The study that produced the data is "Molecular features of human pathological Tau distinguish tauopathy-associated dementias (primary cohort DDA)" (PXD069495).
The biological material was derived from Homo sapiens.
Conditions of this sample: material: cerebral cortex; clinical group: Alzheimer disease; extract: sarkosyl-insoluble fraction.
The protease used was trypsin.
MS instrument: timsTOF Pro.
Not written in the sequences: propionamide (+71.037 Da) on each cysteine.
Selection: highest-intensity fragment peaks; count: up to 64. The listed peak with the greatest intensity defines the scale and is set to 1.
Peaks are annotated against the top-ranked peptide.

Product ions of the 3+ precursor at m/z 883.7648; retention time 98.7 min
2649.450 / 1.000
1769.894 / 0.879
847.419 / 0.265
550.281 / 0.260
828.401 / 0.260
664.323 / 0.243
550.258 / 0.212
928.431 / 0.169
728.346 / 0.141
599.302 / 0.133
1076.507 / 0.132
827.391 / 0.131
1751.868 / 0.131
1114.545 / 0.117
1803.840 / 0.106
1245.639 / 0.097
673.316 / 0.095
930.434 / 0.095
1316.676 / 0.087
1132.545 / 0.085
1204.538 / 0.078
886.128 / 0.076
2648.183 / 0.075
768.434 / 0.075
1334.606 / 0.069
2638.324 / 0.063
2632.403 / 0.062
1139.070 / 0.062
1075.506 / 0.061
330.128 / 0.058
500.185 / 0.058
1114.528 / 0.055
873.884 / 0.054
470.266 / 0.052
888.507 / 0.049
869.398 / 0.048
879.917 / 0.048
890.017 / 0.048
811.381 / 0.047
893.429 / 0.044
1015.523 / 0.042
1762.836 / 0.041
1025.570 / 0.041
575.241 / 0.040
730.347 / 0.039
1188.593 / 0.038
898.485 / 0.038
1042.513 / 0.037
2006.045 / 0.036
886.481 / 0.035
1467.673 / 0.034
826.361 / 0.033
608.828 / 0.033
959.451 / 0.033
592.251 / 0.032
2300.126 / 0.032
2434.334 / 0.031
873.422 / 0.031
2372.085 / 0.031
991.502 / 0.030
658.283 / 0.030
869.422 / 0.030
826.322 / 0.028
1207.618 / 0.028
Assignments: y4+ at 550.281 | y5+ at 664.323 | y6+ at 827.391 | y7+ at 928.431 | y8+ at 1075.506 | y9+ at 1204.538 | b5+ at 550.258 | b8+ at 847.419 | b11+ at 1132.545 | b12+ at 1245.639 | b13+ at 1316.676 | b7-H2O+ at 730.347 | b11-H2O+ at 1114.545 | internal-AEE at 330.128 | internal-PSTLAE at 599.302
Interpretation: YSIGEPTVPSTLAEEFTYNPFMR (high)
PTMs: none
Matched intensity: 31%
Cleavages seen: 11 of 22
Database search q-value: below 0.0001
From protein: Hydroxyacylglutathione hydrolase, mitochondrial (HAGH, Q16775)
Species: Homo sapiens
Neutral mass: 2648.273 Da
Order not fixed by the main ion series: Y1-E5, P6-V8, P9-T11, P20-R23